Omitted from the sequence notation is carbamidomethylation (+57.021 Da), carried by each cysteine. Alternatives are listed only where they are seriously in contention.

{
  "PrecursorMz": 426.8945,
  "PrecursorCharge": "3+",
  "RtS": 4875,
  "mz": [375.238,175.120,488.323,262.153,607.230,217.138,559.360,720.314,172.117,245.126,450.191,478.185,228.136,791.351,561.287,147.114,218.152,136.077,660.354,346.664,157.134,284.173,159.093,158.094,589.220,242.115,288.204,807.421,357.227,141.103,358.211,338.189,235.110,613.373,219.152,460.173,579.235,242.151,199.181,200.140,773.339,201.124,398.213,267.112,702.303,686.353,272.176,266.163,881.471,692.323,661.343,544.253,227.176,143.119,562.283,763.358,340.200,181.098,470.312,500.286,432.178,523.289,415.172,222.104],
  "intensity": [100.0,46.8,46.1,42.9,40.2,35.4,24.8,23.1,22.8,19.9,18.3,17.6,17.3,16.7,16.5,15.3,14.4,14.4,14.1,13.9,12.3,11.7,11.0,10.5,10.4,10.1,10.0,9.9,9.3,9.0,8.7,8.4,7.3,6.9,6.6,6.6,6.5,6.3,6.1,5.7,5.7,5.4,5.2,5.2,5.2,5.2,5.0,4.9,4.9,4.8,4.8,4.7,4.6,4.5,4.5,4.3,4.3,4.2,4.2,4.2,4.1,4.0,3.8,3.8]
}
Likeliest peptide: MIGGLFVYNHK [99%]
Modified residues: none
Formula: C60H91N15O14S
Calculated mass: 1277.6591 Da
Error: +2.0 ppm
Explained intensity: 16%
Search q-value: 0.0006
Protein: MHD domain-containing protein (A0A8R2LWQ7)
Protein positions: 1-11
Observed mass: 1277.662 Da
Order not shown by the fragments: M1-L5
Peak labels: 136.077 immonium Y; 147.114 y1; 217.138 a2; 266.163 y2-H2O; 284.173 y2; 398.213 y3; 544.253 y4-NH3; 561.287 y4; 660.354 y5; 807.421 y6; 881.471 b8

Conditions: The sample derives from Bombyx mori. Sample conditions: material: whole animal; time: egg, freshly laid (white); stage: egg. The proteins were cleaved with trypsin. Instrument = Orbitrap Exploris 480; fragmentation = HCD.